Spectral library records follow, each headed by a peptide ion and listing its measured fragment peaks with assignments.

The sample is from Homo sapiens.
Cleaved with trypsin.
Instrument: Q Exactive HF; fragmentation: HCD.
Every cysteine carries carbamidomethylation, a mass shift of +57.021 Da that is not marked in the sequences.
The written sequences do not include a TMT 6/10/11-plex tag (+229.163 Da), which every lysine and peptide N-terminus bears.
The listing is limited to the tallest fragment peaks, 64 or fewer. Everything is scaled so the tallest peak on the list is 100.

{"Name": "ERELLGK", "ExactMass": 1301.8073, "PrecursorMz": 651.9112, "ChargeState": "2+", "peaks": {"1148.6965": 34,"1147.6998": 15,"1145.6898": 23,"1144.6914": 15,"1131.6714": 9,"1130.6726": 8,"1128.6642": 8,"1127.6653": 7,"945.5577": 16,"928.5312": 4,"880.5454": 5,"853.4985": [5, "b5-17"],"740.4142": [9, "b4-17"],"681.3514": 4,"659.4652": [6, "y4"],"657.4127": 5,"645.3773": 12,"644.3575": [3, "b3"],"643.3978": [31, "p-17^2+"],"630.8993": 4,"627.3304": [8, "b3-17"],"621.8976": 3,"619.8798": 6,"616.3632": [3, "a3"],"599.3365": 3,"586.4138": 6,"546.3817": [8, "y3"],"544.2925": 11,"529.3552": [6, "y3-17"],"516.2975": 5,"515.3131": [5, "b2"],"487.3105": 6,"473.2942": 8,"472.8084": [6, "y6^2+"],"433.2972": [26, "y2"],"430.2862": 10,"428.2729": 4,"416.2364": 4,"415.2502": 5,"411.2459": 6,"376.2757": [25, "y1"],"368.2406": 3,"359.2122": [11, "b1"],"331.2176": [11, "a1"],"329.2385": 11,"304.1614": 4,"301.2434": 7,"301.2073": 7,"273.2121": 5,"272.1718": 7,"254.1610": 4,"248.1809": 7,"230.1765": 10,"230.1703": [100, "intact tag"],"214.6401": 4,"208.8956": 7,"188.1598": 9,"186.1530": 8,"176.1597": 7,"175.1190": 17,"173.1497": 8,"158.0925": 3,"155.1261": 4,"110.0716": 18}}
Estimated confidence: 99%

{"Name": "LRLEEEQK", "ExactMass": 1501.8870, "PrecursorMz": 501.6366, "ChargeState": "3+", "peaks": {"1194.6559": 14,"1192.6625": 7,"1188.6440": 9,"1186.6423": 9,"999.5688": [10, "b6"],"982.5416": [7, "b6-17"],"971.5723": [8, "a6"],"870.5250": [8, "b5"],"853.4981": [15, "b5-17"],"847.4820": 8,"762.4194": [11, "y4"],"724.4549": [30, "b4-17"],"714.4067": 7,"696.4601": 7,"674.8914": 25,"673.3884": 25,"672.8873": 11,"665.8809": 6,"633.3769": [17, "y3"],"628.3643": 7,"615.3649": [8, "y3-18"],"595.4130": [33, "b3-17"],"573.3218": 19,"567.4183": 11,"545.3134": 39,"513.3350": 9,"508.8005": 7,"504.3342": [26, "y2"],"487.3077": [22, "y2-17"],"486.2896": 17,"482.3286": [46, "b2-17"],"473.3284": 25,"457.3328": 7,"457.2962": 57,"456.2927": 56,"454.3340": 6,"435.7658": [8, "b5^2+"],"430.2863": 8,"421.7685": 14,"388.2383": 32,"384.2966": 7,"376.2756": [48, "y1"],"371.2442": [10, "b4^2+"],"360.2803": 7,"357.2470": 11,"343.2539": [15, "b1"],"331.2164": 7,"317.2012": 10,"315.2592": [8, "a1"],"271.1764": 7,"250.1812": [14, "b2^2+"],"241.0818": 8,"230.1764": 13,"230.1702": [100, "intact tag"],"213.0869": 7,"186.1530": 6,"175.1190": 43,"173.1496": 10,"169.0971": 15,"158.0925": 9,"120.0810": 9,"115.0869": 9,"112.0872": [7, "immonium R-17"],"110.0716": 11}}
Estimated confidence: 99%

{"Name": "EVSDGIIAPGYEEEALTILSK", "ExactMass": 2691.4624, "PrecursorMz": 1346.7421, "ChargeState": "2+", "peaks": {"1679.9113": [6, "y13 iso1"],"1678.9089": [4, "y13"],"1232.7339": [3, "y9"],"1103.6875": [3, "y8"],"1014.5666": [30, "b8"],"974.6447": [6, "y7"],"972.4301": 6,"943.5294": [43, "b7"],"942.5407": 2,"915.5335": [6, "a7"],"903.6072": [8, "y6"],"889.3939": 4,"847.3462": 2,"830.4452": [83, "b6"],"812.4338": [4, "b6-18"],"802.4504": [53, "a6"],"790.5233": [17, "y5"],"784.4399": 5,"776.3094": 12,"758.2982": 3,"748.3134": 4,"717.3614": [100, "b5"],"716.3565": 3,"705.2723": [11, "PGYEEE internal"],"699.3507": [3, "b5-18"],"689.4759": [13, "y4"],"677.2785": 2,"660.3400": [88, "b4"],"659.2679": 3,"642.3298": [6, "b4-18"],"588.3560": 5,"576.3920": [25, "y3"],"576.2302": [11, "PGYEE internal"],"562.3408": 5,"558.2195": 4,"545.3134": [12, "b3"],"530.2239": 4,"517.3177": [4, "a3"],"463.3075": [34, "y2"],"458.2810": [34, "b2"],"447.1873": [17, "PGYE internal"],"430.2863": [15, "a2"],"419.1921": 4,"401.1820": 4,"397.2086": 3,"376.2755": [24, "y1"],"370.1249": 3,"359.2125": [63, "b1"],"331.2177": [21, "a1"],"330.1299": [2, "EEA internal"],"318.1447": [10, "PGY internal"],"293.1127": [3, "YE internal"],"290.1496": 6,"259.0923": [3, "EE internal"],"241.0818": [3, "EE-18 internal"],"230.1702": [67, "intact tag"],"201.0872": [3, "EA internal"],"193.0973": 4,"188.1599": 5,"186.1529": 4,"176.1597": 3,"173.1497": 5,"155.0814": [7, "PG internal"],"136.0757": [8, "immonium Y"]}}
Estimated confidence: 99%

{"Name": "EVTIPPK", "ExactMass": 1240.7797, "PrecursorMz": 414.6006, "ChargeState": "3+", "peaks": {"681.4288": 5,"672.4144": [5, "b4"],"671.4444": 36,"657.3768": 12,"653.4346": 5,"644.4186": [5, "a4"],"640.3895": 6,"635.4249": 4,"584.4128": 28,"570.3816": [6, "y3"],"566.4024": 4,"559.3293": [46, "b3"],"543.3342": 13,"541.3190": [30, "b3-18"],"531.3340": [7, "a3"],"515.3384": 7,"515.3030": 13,"497.3806": 19,"488.3143": 5,"473.3287": [100, "y2"],"471.3287": 54,"464.2767": 4,"458.2813": [34, "b2"],"430.2855": [10, "a2"],"387.2541": 8,"386.2957": 7,"384.2965": 88,"376.2760": [62, "y1"],"375.2725": 4,"359.2126": [31, "b1"],"344.9769": 8,"344.2135": 7,"343.2527": 29,"331.2175": [11, "a1"],"315.2581": 15,"313.0370": 5,"301.2070": 13,"295.1401": 6,"285.6942": [10, "y3^2+"],"273.2121": 8,"244.1294": 17,"241.0521": 5,"237.1680": [20, "y2^2+"],"230.1767": 41,"230.1703": [88, "intact tag"],"229.1671": 4,"227.1754": 4,"226.1187": 57,"223.1256": 4,"201.1236": 12,"188.1662": 5,"186.1532": 4,"183.1130": 14,"176.1661": 7,"176.1598": 4,"173.1498": 5,"173.1286": 27,"166.0863": 7,"157.0973": 36,"155.1180": 7,"142.0864": 5,"136.0759": 12,"120.0811": 27,"110.0717": 7}}
Estimated confidence: 98%

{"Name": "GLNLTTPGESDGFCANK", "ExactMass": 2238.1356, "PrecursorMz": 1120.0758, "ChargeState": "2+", "peaks": {"1962.0745": 7,"1654.7119": 5,"1545.1431": 4,"1424.9412": 5,"1411.6495": [17, "y11 iso1"],"1410.6488": [14, "y11"],"1294.9189": 5,"1128.5383": [6, "y8 iso1"],"1127.5334": [6, "y8"],"1088.5603": 4,"925.4761": [29, "y6"],"863.9688": 4,"829.4963": [13, "b6"],"811.4869": [6, "b6-18"],"801.5031": [10, "a6"],"785.4708": 8,"728.4496": [34, "b5"],"721.3843": [15, "y4"],"712.2731": 4,"710.4379": [10, "b5-18"],"700.4546": [8, "a5"],"684.4244": 9,"684.3531": 5,"627.4022": [38, "b4"],"602.2300": 5,"599.4076": [34, "a4"],"561.3564": [10, "y3"],"514.3187": [77, "b3"],"502.2252": 5,"490.3183": [15, "y2"],"486.3233": [18, "a3"],"486.1832": [7, "PGESD internal"],"473.2928": [4, "y2-17"],"400.2758": [26, "b2"],"376.2751": [33, "y1"],"372.2802": [26, "a2"],"316.7925": 4,"304.3641": 5,"287.1917": [30, "b1"],"284.1238": [9, "PGE internal"],"252.1341": 6,"230.1764": 13,"230.1702": [100, "intact tag"],"208.5793": 7,"208.5748": 13,"208.5703": 14,"208.5652": 13,"208.5592": 24,"208.5513": 21,"208.5454": 5,"204.0865": 11,"188.1597": 7,"186.1529": 6,"186.0759": 5,"173.1496": 6,"168.0654": 12,"167.0446": 5,"155.0814": [9, "PG internal"],"149.0598": 19,"138.0550": 41,"136.0755": 8,"124.8899": 5,"123.3701": 5,"121.0286": 21}}
Estimated confidence: 99%